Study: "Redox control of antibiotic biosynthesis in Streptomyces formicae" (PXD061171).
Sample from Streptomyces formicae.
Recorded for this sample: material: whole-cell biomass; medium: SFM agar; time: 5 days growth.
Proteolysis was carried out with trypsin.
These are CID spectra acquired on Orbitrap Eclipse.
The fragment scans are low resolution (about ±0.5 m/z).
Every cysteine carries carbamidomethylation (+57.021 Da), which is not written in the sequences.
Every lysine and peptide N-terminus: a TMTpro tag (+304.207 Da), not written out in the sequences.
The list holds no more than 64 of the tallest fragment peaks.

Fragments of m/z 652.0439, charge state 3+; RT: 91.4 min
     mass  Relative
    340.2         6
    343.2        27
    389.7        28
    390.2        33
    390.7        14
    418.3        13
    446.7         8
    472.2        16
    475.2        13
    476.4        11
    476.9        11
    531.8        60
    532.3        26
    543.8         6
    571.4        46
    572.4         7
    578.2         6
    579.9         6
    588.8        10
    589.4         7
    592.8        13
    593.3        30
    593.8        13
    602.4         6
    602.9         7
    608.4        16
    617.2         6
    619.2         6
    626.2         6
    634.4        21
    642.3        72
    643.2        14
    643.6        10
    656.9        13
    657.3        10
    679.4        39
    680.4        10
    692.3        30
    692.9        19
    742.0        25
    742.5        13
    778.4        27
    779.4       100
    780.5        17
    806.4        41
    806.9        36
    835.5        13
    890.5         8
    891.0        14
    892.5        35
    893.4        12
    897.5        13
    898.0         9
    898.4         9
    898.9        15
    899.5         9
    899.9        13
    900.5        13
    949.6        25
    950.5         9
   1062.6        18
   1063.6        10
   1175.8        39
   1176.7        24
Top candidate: GVFAVGNLLHAVEPAR
Conf.: 0.99
Precursor mass error: -1.1 ppm
Explained intensity: 61%
Backbone bonds with an ion: 12 of 15
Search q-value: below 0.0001
Protein: Sarcosine oxidase alpha subunit (KY5_7305, A0A291QLI4)
Location: 275-290
Observed mass: 1953.110 Da
Order not shown by the fragments: G1-F3, P14-A15
Peak labels:
343.2 y3 +PAR
472.2 y4 +E
571.4 y5 +V
642.3 y6 +A
779.4 y7 +H
892.5 y8 +L
446.7 y8^2+
608.4 b3 +GVF
679.4 b4 +A
340.2 b4^2+
778.4 b5 +V
835.5 b6 +G
949.6 b7 +N
1062.6 b8 +L
531.8 b8^2+
1175.8 b9 +L
656.9 b10^2+ +H
692.3 b11^2+ +A
742.0 b12^2+ +V
806.4 b13^2+ +E
891.0 b15^2+ +PA
588.8 y11^2+ or b9^2+
572.4 y5 isotope
643.2 y6 isotope
680.4 b4 isotope
780.5 y7 isotope
893.4 y8 isotope
950.5 b7 isotope
1063.6 b8 isotope